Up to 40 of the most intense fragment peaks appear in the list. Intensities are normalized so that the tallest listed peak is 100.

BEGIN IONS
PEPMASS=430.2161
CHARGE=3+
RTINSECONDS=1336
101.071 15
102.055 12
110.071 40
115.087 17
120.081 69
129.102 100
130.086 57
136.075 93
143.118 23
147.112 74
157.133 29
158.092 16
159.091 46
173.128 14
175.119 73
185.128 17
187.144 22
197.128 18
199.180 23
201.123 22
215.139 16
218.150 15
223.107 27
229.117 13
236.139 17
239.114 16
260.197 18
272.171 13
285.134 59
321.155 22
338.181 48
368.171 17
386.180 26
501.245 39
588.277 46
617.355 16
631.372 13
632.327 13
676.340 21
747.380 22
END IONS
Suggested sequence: FHTITTSYYR - confident
Modified residues: none
Formula: C60H85N15O17
Theoretical neutral mass: 1287.6248 Da
Precursor error: +1.3 ppm
Explained intensity: 49%
Bond coverage: 6 of 9
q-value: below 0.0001
From protein: Ras-related protein Rab-10 (RAB10, P61026)
Position in protein: 71-80
Species: Homo sapiens
Precursor neutral mass: 1287.626 Da
Residues the ladder does not order: F1-H2, I4-T6
Interpreted peaks: 175.119: y1+, 338.181: y2+, 501.245: y3+, 588.277: y4+, 285.134: b2+, 386.180: b3+, 158.092: y1-NH3+, 321.155: y2-NH3+, 368.171: b3-H2O+, 187.144: int(TI-CO), 197.128: int(TI-H2O), 215.139: int(TI), 239.114: int(HT), 110.071: imm H, 120.081: imm F, 136.075: imm Y

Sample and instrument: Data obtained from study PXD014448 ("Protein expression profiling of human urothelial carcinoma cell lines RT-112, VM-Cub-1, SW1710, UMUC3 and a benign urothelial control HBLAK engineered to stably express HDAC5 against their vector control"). This one is from Homo sapiens. The sample: strain: RT-112; material: cultured cells; genotype: HDAC5 overexpression (lentiviral); health: urothelial carcinoma; medium: DMEM GlutaMAX with 10% fetal calf serum. The protease here was trypsin. Setup: Q Exactive, HCD.